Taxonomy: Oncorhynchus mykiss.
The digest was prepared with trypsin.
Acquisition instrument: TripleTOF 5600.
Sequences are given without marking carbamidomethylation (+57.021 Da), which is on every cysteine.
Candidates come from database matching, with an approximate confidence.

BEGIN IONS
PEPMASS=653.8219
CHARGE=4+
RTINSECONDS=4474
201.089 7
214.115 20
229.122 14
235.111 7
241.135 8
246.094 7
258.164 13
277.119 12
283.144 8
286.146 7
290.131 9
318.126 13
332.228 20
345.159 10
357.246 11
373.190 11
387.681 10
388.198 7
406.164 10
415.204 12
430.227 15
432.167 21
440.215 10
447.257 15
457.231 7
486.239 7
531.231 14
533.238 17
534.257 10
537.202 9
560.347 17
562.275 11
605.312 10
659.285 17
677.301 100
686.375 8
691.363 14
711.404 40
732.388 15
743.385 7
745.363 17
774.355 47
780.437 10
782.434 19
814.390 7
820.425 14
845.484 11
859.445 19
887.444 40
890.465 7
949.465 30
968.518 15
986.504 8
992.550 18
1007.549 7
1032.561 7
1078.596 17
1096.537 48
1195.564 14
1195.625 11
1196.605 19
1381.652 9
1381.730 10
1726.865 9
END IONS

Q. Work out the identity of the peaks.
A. {"277.119": "FE internal", "290.131": "MW-CO internal", "318.126": "MW internal", "332.228": "y(3)", "345.159": "VNM internal", "387.681": "b(7) 2+", "406.164": "FEE internal", "415.204": "b(4)", "430.227": "y(4)-NH3", "447.257": "y(4)", "537.202": "FEEM internal", "560.347": "y(5)", "562.275": "b(5)", "659.285": "b(6)-H2O", "677.301": "b(6)", "774.355": "b(7)", "820.425": "y(7)", "859.445": "a(8)", "887.444": "b(8)", "949.465": "y(8)", "986.504": "b(9)", "1096.537": "y(9)"}

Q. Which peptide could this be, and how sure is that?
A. GSNRFDPIVNMWVFEEMIDGKK
Certainty: 99%
Close rivals: nothing close